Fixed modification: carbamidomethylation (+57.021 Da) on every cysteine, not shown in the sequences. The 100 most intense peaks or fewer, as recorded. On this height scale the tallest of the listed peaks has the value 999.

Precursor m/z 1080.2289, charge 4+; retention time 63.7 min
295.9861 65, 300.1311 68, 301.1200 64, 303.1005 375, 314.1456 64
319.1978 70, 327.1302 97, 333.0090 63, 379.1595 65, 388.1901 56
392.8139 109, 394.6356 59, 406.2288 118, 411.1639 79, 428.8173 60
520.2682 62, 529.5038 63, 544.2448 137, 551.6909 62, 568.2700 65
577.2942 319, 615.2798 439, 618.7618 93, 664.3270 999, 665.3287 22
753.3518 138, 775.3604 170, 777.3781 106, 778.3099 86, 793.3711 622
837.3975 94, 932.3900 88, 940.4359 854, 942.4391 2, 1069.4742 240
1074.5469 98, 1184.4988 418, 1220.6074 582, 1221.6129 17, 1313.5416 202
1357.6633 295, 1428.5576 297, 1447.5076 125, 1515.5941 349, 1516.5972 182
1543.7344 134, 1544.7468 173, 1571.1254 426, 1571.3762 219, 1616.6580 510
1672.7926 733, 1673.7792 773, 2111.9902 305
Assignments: nothing assigned
Ranked matches: unknown
Neutral mass: 4316.886 Da

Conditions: Sample: Schistosoma mansoni. Sample conditions: material: esophageal fragment; time: adult, 45 days after mouse infection. Digest: trypsin.